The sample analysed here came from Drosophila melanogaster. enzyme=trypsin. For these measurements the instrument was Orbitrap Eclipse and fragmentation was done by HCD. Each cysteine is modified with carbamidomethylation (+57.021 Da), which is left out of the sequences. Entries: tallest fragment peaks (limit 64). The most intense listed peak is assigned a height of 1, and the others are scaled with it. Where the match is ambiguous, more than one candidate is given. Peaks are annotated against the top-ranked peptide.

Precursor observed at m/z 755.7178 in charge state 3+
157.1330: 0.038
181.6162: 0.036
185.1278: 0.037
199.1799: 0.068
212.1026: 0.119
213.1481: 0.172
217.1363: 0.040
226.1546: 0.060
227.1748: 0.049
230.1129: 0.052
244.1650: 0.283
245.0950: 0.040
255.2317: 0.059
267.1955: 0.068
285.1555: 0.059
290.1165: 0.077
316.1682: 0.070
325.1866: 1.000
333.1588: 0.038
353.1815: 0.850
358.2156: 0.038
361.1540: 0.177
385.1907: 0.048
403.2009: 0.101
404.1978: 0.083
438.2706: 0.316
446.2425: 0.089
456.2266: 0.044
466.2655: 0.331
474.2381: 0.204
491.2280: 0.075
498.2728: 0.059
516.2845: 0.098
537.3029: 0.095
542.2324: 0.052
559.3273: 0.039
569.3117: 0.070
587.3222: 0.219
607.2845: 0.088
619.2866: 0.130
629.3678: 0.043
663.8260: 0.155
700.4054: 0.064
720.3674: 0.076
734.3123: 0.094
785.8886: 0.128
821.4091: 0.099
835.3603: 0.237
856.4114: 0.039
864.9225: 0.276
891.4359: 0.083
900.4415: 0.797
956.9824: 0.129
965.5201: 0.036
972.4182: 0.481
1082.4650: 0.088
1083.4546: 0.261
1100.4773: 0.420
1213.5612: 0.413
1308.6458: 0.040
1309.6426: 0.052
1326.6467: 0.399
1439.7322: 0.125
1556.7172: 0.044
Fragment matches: y2 at 244.1650, y3 at 404.1978, y4 at 491.2280, y5 at 619.2866, y6 at 734.3123, y7 at 835.3603, y8 at 972.4182, y9 at 1100.4773, y10 at 1213.5612, y10++ at 607.2845, y11 at 1326.6467, y11++ at 663.8260, y12 at 1439.7322, y12++ at 720.3674, y13++ at 785.8886, y14++ at 821.4091, y15++ at 864.9225, y16++ at 900.4415, y17++ at 956.9824, b4 at 353.1815, b5 at 466.2655, b6 at 537.3029, y2-H2O at 226.1546, y9-H2O at 1082.4650, y9-NH3 at 1083.4546, y9-NH3++ at 542.2324, y11-H2O at 1308.6458, y15-NH3++ at 856.4114, y16-H2O++ at 891.4359, a3 at 212.1026, a4 at 325.1866, a5 at 438.2706, AL-CO internal at 157.1330, AL internal at 185.1278, LI-CO internal at 199.1799, LI internal at 227.1748, ASA internal at 230.1129, SAM internal at 290.1165, AMI internal at 316.1682, MIL internal at 358.2156, ASAM internal at 361.1540, SAMI internal at 403.2009, y11-H2O iso1 at 1309.6426
Best match: [Gln->pyro-Glu]-QGALIASAMILIQHTDQSCPK (prob. 99%)
Modifications: cyclisation to pyroglutamate on the N-terminus
Cleavages seen: 16 of 20
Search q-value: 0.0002
Protein: 26S proteasome non-ATPase regulatory subunit 1 (Rpn2, Q9V3P6)
Residues: 701-721
Species: Drosophila melanogaster